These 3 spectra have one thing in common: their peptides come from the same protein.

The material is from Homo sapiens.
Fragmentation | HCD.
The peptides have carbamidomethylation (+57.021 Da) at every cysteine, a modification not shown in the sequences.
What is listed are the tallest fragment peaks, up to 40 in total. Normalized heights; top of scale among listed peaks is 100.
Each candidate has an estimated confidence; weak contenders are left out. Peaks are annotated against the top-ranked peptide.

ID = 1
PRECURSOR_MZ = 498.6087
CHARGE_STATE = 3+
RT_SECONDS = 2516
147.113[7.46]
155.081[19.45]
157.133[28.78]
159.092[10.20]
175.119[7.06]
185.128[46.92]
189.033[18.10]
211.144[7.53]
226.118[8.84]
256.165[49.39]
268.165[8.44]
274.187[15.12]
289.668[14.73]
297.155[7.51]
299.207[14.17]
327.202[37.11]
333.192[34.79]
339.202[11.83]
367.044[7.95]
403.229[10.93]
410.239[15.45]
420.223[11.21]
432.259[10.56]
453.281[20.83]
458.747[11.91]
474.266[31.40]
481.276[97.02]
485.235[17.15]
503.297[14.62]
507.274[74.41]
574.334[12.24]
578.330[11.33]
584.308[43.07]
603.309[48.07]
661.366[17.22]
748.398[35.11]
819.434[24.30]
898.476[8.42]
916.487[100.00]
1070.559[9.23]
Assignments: 147.11 (y1 +K), 333.19 (y2 +W), 432.26 (y3 +V), 503.30 (y4 +A), 574.33 (y5 +A), 661.37 (y6 +S), 748.40 (y7 +S), 819.43 (y8 +A), 916.49 (y9 +P), 458.75 (y9(2+)), 507.27 (y10(2+) +P), 1070.56 (y11 +G), 584.31 (y12(2+) +P), 185.13 (b2 +LA), 256.17 (b3 +A), 327.20 (b4 +A), 481.28 (b6 +PG), 578.33 (b7 +P), 898.48 (y9-18), 157.13 (a2), 299.21 (a4), 453.28 (a6), 155.08 (PG internal), 226.12 (APG internal), 297.16 (AAPG internal), 420.22 (PGPPA internal), 485.24 (PASSAA internal), 159.09 (imm W)
Suggested sequence: LAAAPGPPASSAAVWK [99%]

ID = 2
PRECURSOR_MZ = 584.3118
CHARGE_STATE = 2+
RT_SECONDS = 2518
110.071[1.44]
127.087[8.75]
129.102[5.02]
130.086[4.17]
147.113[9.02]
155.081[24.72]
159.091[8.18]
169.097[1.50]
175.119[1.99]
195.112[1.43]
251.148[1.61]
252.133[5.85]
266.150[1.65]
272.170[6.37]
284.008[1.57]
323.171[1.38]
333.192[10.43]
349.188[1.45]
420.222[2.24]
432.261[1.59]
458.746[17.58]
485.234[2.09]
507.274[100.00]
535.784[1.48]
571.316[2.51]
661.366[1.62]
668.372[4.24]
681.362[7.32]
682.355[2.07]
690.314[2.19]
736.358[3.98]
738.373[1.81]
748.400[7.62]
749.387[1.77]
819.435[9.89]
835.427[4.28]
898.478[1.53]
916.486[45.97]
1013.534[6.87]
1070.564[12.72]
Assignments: 147.11 (y1 +K), 333.19 (y2 +W), 432.26 (y3 +V), 661.37 (y6 +SAA), 748.40 (y7 +S), 819.44 (y8 +A), 916.49 (y9 +P), 458.75 (y9(2+)), 1013.53 (y10 +P), 507.27 (y10(2+)), 1070.56 (y11 +G), 535.78 (y11(2+)), 155.08 (b2 +PG), 252.13 (b3 +P), 349.19 (b4 +P), 420.22 (b5 +A), 736.36 (b9), 835.43 (b10 +V), 129.10 (y1-18), 130.09 (y1-17), 898.48 (y9-18), 127.09 (a2), 169.10 (PA internal), 195.11 (PP internal), 266.15 (PPA internal), 323.17 (GPPA internal), 485.23 (PASSAA internal), 159.09 (imm W)
Suggested sequence: PGPPASSAAVWK [99%]

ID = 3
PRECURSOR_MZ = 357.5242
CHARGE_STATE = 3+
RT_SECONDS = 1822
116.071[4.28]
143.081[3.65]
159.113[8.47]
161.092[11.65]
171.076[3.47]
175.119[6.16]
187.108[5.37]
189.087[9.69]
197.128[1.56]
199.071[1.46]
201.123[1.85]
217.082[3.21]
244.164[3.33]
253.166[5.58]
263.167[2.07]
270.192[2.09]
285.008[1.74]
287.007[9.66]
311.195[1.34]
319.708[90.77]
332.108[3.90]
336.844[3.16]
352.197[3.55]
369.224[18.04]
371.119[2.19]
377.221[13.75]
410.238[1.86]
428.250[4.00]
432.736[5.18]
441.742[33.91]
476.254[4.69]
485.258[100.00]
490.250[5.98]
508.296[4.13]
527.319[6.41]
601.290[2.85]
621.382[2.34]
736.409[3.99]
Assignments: 175.12 (y1 +R), 369.22 (y3 +PP), 263.17 (y4(2+) +R), 319.71 (y5(2+) +L), 377.22 (y6(2+) +D), 441.74 (y7(2+) +E), 485.26 (y8(2+) +S), 189.09 (b2 +TS), 352.20 (y3-17), 508.30 (y4-17), 621.38 (y5-17), 311.20 (y5-17(2+)), 736.41 (y6-17), 432.74 (y7-18(2+)), 476.25 (y8-18(2+)), 171.08 (b2-18), 161.09 (a2), 199.07 (SE-18 internal), 217.08 (SE internal), 270.19 (LR internal), 332.11 (SED internal)
Suggested sequence: TSEDLRPPR [99%]

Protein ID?
Zinc finger protein 414 (ZNF414, Q96IQ9).

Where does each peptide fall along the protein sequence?
TSEDLRPPR (92-100), LAAAPGPPASSAAVWK (273-288), PGPPASSAAVWK (277-288).

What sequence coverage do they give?
25 of 312 amino acid residues (8%).